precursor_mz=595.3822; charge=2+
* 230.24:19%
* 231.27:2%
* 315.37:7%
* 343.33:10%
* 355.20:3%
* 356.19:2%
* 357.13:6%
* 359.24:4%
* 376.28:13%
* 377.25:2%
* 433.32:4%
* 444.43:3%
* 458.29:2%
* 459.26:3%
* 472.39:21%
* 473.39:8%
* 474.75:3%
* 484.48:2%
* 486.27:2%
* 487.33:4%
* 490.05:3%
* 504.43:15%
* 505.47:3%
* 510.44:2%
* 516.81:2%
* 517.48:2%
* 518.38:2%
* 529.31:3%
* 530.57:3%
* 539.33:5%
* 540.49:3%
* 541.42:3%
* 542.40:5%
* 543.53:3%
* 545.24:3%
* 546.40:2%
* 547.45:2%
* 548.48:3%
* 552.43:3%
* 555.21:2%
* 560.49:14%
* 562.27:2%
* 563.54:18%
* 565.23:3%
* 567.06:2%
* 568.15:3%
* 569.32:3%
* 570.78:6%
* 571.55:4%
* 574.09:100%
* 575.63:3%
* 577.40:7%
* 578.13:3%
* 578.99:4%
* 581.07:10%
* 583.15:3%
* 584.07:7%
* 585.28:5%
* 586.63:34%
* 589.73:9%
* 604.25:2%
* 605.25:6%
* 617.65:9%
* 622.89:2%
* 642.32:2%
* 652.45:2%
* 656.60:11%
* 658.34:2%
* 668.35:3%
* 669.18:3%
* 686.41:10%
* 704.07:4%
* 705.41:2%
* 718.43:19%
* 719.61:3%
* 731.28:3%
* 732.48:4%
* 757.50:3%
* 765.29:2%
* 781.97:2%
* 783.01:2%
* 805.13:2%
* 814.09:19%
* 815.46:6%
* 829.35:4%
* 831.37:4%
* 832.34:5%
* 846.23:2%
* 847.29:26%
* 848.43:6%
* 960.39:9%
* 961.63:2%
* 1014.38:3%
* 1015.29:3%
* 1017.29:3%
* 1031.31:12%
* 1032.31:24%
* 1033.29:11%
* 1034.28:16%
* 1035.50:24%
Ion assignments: 376.28 y1+, 433.32 y2+, 504.43 y3+, 718.43 y5+, 472.39 b2+, 686.41 b4+, 757.50 b5+, 487.33 y3-NH3+, 668.35 b4-H2O+, 444.43 a2+, 586.63 parent-H2O++, 377.25 y1+ isotope, 473.39 b2+ isotope, 505.47 y3+ isotope, 719.61 y5+ isotope
Candidate sequences:
1) [TMT6plex]-ELLTAGK[TMT6plex]	75%
2) [TMT6plex]-EILTAGK[TMT6plex]	25%
I/L variants: identical fragment masses.
Measured neutral mass: 1188.750 Da

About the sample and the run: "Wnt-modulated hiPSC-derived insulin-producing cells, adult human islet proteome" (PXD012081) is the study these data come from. Species sampled: Homo sapiens. Enzymatic digestion was performed using trypsin. Instrument: Orbitrap Fusion, CID. Fragment tolerance: 0.5 m/z.